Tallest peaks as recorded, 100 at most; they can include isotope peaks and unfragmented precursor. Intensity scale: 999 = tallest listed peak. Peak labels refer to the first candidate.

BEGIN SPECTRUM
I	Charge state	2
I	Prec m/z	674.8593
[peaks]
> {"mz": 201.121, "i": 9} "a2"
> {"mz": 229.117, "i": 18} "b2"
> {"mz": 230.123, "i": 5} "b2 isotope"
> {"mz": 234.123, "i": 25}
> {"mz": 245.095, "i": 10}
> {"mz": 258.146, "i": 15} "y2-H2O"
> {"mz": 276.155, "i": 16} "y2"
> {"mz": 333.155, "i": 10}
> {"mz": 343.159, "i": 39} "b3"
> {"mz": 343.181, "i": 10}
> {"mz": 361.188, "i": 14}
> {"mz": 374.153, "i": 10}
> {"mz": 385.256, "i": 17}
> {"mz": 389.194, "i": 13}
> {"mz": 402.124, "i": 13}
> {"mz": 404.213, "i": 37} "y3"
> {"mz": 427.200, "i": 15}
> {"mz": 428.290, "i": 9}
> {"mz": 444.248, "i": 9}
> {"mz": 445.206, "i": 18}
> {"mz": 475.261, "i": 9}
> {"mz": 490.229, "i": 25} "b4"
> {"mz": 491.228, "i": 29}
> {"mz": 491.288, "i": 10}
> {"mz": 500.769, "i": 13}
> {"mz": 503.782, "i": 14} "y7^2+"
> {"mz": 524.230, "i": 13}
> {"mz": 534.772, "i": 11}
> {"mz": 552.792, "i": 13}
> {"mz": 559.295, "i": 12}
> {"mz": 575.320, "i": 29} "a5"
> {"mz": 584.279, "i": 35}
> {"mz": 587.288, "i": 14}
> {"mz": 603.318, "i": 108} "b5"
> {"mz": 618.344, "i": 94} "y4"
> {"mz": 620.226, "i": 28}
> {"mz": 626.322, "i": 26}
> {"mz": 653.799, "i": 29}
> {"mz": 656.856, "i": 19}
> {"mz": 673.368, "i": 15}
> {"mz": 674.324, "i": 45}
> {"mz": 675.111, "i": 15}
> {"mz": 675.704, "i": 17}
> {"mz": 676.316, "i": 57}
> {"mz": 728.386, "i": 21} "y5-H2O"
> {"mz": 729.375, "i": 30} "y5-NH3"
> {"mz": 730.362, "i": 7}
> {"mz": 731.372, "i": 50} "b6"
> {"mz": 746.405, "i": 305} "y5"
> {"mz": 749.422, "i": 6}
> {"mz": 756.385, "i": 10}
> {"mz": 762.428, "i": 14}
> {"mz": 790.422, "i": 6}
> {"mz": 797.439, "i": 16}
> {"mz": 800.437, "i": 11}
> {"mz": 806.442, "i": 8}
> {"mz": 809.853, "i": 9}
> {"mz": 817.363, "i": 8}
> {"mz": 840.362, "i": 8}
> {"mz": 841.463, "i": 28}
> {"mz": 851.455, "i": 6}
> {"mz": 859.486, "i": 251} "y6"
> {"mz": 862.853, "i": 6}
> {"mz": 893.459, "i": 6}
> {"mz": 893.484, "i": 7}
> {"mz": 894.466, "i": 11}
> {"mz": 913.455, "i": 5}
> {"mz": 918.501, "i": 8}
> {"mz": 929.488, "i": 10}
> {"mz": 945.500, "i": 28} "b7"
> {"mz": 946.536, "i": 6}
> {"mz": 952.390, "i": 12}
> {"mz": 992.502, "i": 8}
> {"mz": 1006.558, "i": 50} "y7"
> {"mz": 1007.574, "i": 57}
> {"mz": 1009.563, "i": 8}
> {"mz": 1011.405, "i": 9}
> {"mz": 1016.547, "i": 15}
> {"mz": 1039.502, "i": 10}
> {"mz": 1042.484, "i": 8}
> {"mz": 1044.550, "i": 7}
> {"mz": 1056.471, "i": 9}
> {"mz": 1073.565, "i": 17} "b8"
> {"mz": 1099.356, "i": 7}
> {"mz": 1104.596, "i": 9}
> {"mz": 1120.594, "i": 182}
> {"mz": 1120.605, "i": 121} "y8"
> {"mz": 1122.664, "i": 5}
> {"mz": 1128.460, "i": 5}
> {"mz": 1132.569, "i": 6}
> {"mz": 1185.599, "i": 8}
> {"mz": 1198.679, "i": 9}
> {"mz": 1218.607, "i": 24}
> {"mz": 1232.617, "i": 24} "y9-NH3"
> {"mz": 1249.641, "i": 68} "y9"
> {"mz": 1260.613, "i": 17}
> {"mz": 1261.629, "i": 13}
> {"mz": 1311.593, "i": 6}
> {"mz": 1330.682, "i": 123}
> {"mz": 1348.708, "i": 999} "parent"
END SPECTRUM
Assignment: VENFIQK[+86.0368]QEK
ID confidence: 0.90
Chemical formula: C60H97N15O20 | Theoretical neutral mass: 1347.7034 Da | Precursor mass error: +0.5 ppm | Share of listed intensity explained: 64% | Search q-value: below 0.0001 | Protein: Phosphatidylinositol transfer protein beta isoform (Pitpnb, P53811) | Species: Mus musculus | Observed mass: 1347.704 Da | Residues the ladder does not order: E9-K10

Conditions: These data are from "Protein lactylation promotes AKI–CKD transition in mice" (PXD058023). Material from Mus musculus was analysed. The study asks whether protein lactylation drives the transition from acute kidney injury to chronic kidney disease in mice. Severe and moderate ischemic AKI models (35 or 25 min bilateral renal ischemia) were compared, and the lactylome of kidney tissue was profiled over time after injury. Conditions of this sample: material: kidney. Digested with trypsin. Instrument for these spectra: timsTOF Pro. Fragment peaks have been charge-reduced to 1+ wherever their charge could be determined.